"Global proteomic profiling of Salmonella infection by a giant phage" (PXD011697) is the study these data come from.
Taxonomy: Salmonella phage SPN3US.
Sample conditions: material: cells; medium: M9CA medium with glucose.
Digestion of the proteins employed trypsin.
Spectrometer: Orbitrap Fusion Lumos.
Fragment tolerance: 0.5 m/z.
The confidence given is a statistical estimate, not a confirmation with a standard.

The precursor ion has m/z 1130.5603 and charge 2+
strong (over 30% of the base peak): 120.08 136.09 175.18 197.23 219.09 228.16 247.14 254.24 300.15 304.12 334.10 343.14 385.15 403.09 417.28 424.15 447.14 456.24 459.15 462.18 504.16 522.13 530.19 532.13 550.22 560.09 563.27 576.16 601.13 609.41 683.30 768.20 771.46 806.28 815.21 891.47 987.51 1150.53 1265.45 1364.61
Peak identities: y1 +R = 175.18, y2 +E = 304.12, y3 +L = 417.28, y4 +I = 530.19, y5 +A = 601.13, y7 +AV = 771.46, y9 +TD = 987.51, y10 +Y = 1150.53, y11 +D = 1265.45, y12 +V = 1364.61, b2 +FV = 247.14, b3 +S = 334.10, b5 +TD = 550.22, b7 +FA = 768.20, b5-H2O = 532.13, a2 = 219.09, Y immonium = 136.09
Peptide: FVSTDFAQVDYTDAVAILER, very strong, 99%
Modified residues: none
Chemical formula: C102H154N24O34
Theoretical neutral mass: 2259.1059 Da
Bond coverage: 14 of 19
Measured neutral mass: 2259.106 Da
Residues the ladder does not order: F1-V2, T4-D5, F6-A7, T12-D13, A14-V15